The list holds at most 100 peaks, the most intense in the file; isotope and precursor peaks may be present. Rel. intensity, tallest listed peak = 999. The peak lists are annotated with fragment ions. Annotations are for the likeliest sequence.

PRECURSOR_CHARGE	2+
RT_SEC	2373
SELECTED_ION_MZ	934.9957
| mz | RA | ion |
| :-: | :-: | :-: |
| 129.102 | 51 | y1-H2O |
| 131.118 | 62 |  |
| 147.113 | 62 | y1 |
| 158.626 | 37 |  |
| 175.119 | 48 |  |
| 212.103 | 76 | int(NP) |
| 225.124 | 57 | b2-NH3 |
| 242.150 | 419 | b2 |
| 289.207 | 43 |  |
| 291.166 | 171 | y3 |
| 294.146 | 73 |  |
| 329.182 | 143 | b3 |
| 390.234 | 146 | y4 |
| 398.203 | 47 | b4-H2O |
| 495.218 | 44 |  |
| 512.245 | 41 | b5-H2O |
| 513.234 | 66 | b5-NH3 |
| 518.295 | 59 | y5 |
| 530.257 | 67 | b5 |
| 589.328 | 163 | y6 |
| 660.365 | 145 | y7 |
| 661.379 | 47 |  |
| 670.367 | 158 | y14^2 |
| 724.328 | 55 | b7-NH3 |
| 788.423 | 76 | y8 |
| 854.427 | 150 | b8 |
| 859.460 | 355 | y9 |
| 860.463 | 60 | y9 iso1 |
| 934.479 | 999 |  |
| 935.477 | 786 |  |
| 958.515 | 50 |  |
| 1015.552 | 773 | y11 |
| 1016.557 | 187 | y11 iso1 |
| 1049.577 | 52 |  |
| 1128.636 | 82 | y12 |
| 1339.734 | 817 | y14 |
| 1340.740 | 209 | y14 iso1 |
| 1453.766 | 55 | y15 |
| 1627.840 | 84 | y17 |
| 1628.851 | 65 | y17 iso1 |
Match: IQSSNPNIGVAQAAQVGSK
Reliability: confident
PTMs: none
Precursor error: +0.9 ppm
Bonds covered: 14 of 18
Organism: Myxococcus xanthus
Neutral mass: 1867.977 Da

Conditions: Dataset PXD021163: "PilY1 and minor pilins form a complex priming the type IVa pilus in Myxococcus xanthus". Derived from Myxococcus xanthus DK 1622. The sample: strain: DK1622 derivative. The enzyme used for digestion was trypsin. For these measurements the instrument was Q Exactive.